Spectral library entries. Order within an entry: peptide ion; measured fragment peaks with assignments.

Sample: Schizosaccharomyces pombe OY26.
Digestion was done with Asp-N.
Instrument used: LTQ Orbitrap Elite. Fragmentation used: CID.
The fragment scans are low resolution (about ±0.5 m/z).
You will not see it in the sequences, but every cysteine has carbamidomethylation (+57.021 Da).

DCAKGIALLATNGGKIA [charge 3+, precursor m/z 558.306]
203.30 <5>[y(2)] 331.22 <5>[y(3)] 357.25 <8>[y(8)-18^2]
366.40 <6>[y(8)^2] 384.76 <4> 413.79 <4>
415.74 <4> 445.32 <9>[y(5)] 458.01 <9>
470.42 <5> 471.80 <10>[b(9)^2] 472.58 <6>
483.27 <9> 487.61 <13> 491.11 <24>[b(15)^3]
507.44 <14>[b(10)^2] 513.69 <9> 514.59 <4>
519.89 <12> 523.03 <8> 528.83 <17>[b(16)^3]
530.49 <6> 532.15 <6>[b(5)] 574.10 <4>
585.21 <4> 586.07 <5> 587.95 <8>
591.27 <5> 592.19 <8> 593.22 <7>
598.94 <11> 606.09 <11>[b(12)-18^2] 614.74 <5>
618.75 <5> 620.65 <5> 622.98 <8>
624.78 <8> 626.72 <4> 629.92 <7>
631.04 <5> 636.68 <6> 643.59 <9>[b(13)^2]
644.77 <13> 652.18 <11> 658.69 <6>
660.40 <8>[y(7)] 661.78 <9> 671.97 <5>[b(14)^2]
682.18 <11> 713.35 <7> 716.46 <8>[b(7)]
721.60 <4> 727.23 <8> 730.74 <12>
731.53 <6> 735.60 <14> 736.22 <100>[b(15)^2]
737.12 <8> 743.16 <4> 747.01 <5>
792.83 <76>[b(16)^2] 829.46 <15>[b(8)] 830.47 <4>[b(8) iso1]
942.73 <5>
Estimated probability: 0.99